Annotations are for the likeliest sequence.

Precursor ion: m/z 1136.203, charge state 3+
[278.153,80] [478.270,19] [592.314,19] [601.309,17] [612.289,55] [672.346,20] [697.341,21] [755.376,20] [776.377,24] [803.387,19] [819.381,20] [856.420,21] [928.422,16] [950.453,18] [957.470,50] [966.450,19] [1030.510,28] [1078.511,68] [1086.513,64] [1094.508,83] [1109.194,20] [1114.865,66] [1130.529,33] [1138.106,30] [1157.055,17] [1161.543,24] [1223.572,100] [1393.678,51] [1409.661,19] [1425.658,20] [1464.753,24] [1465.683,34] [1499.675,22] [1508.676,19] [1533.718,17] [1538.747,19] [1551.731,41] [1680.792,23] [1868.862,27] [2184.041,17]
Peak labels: y2 278.153, y4 478.270, y5 592.314, y6 755.376, y7 856.420, y8 957.470, y9 1086.513, y10 1223.572, y10²⁺ 612.289, y12 1393.678, y12²⁺ 697.341, y14²⁺ 776.377, y15 1680.792, y17 1868.862, y21²⁺ 1157.055, b5 601.309, b6 672.346, b7 819.381, b8 966.450, b9 1094.508, b12 1425.658, b13 1538.747, b16²⁺ 928.422, b20 2184.041, b27²⁺ 1508.676, b9-CH4SO 1030.510, b27-H2O²⁺ 1499.675, parent-CH4SO³⁺ 1114.865, parent-NH3³⁺ 1130.529
Call: FRAPEAM(ox)FQPSFLGMESAGIHETTYNSIMK (high)
Modified residues: oxidation on M7
Theoretical neutral mass: 3405.5832 Da
Explained intensity: 76%
Backbone bonds with an ion: 19 of 29
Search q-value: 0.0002

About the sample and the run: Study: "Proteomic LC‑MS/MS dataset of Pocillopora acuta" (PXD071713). The sample is from Pocillopora acuta. The sample: material: whole larvae (pool of 10); time: stage 4 settler. enzyme=trypsin. Acquisition details: instrument Q Exactive HF, fragmentation HCD.